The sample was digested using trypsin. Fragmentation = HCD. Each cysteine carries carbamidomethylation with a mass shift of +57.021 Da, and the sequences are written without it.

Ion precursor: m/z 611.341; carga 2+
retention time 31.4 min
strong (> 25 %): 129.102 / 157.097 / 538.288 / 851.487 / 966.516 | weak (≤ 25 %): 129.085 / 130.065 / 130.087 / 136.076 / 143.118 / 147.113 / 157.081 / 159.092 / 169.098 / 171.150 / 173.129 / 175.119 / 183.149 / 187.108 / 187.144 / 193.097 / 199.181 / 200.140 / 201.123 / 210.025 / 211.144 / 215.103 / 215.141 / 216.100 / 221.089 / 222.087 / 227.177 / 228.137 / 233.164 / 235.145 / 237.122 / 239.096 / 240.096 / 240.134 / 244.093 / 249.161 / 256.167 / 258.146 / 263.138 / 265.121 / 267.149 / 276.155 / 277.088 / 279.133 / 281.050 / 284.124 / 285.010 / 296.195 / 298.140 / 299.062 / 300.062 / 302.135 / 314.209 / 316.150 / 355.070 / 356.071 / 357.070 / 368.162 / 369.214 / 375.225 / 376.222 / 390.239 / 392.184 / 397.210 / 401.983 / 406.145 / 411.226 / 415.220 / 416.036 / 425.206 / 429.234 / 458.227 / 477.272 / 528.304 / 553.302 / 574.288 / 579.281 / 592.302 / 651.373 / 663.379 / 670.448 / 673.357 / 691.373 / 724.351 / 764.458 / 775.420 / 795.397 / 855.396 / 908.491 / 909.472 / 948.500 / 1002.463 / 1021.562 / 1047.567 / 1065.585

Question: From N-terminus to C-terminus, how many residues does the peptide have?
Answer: The peptide has 11 residues.

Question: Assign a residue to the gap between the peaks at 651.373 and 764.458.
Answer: A difference of 113.085 is observed; it matches leucine or isoleucine (L/I), residue mass 113.084.

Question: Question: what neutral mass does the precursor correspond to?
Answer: The neutral mass is 1220.667 Da, from (m/z − 1.00728) × 2.

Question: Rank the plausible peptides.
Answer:
1. GVVDSIIYVEK (prob. 0.99)

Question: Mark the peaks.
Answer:
129.102 → a(2)
130.087 → y(1)-NH3
136.076 → imm(Y)
147.113 → y(1)
157.097 → b(2)
173.129 → int. SI-CO
187.108 → int. VD-CO
199.181 → int. II-CO
201.123 → int. SI
215.103 → int. VD
227.177 → int. II
235.145 → int. YV-CO
256.167 → b(3)
258.146 → y(2)-H2O
263.138 → int. YV
276.155 → y(2)
284.124 → int. VDS-H2O
296.195 → int. SII-H2O
298.140 → int. DSI-H2O
302.135 → int. VDS
314.209 → int. SII
316.150 → int. DSI
375.225 → y(3)
376.222 → int. IYV
390.239 → int. IIY
392.184 → int. YVE
415.220 → int. VDSI
429.234 → int. DSII
458.227 → b(5)
477.272 → int. SIIY
538.288 → y(4)
553.302 → b(6)-H2O
651.373 → y(5)
764.458 → y(6)
851.487 → y(7)
948.500 → y(8)-H2O
966.516 → y(8)
1047.567 → y(9)-H2O
1065.585 → y(9)

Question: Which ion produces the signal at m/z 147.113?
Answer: m/z 147.113 is assigned as y(1), that is, the last residue (K), charge 1+.

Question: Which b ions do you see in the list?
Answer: b2, b3 and b5.

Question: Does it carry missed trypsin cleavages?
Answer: No missed cleavages.

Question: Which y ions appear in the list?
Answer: y1, y2, y3, y4, y5, y6, y7, y8 and y9.